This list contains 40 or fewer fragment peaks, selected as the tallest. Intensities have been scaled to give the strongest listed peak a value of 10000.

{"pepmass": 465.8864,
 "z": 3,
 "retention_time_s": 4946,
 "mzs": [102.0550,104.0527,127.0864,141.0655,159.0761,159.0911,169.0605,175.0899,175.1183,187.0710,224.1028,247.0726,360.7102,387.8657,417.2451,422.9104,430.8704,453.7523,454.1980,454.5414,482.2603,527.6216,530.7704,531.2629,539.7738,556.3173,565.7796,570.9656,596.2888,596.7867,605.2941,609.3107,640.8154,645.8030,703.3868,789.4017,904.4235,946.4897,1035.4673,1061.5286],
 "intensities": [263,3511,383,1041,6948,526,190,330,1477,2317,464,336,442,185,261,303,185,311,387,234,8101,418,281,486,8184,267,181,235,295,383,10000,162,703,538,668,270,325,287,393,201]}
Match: DAMDGWFRLER
Assignment confidence: 99%
Other candidates: none found
PTMs: none; Elemental formula: C61H90N18O18S; Calculated mass: 1394.6401 Da; Error: -2.0 ppm; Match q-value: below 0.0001; Precursor neutral mass: 1394.637 Da; Order not shown by the fragments: F7-R8, L9-E10
Annotated peaks: y1 (175.1183), y3 (417.2451), y5++ (360.7102), y6++ (453.7523), y7++ (482.2603), y8++ (539.7738), y9++ (605.2941), y10++ (640.8154), b2 (187.0710), y4-NH3 (556.3173), y5-NH3 (703.3868), y7-NH3 (946.4897), y8-H2O++ (530.7704), y8-NH3++ (531.2629), y9-H2O++ (596.2888), y9-NH3++ (596.7867), b2-H2O (169.0605), a2 (159.0761), int MD (247.0726), immonium E (102.0550), immonium M (104.0527), immonium W (159.0911)

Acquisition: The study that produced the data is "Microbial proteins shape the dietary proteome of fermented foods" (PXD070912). Bead-beating lysis in 5% SDS, S-Trap digestion with trypsin, 1 µg peptides on 75 cm PepMap C18 nanoLC, 140 min gradient, Orbitrap Exploris 480 DDA top-15. Experimental condition: material: tempeh; extract: SDS lysate, S-Trap tryptic peptides. Proteolytic enzyme: trypsin. Mass spectrometer Orbitrap Exploris 480, fragmentation HCD.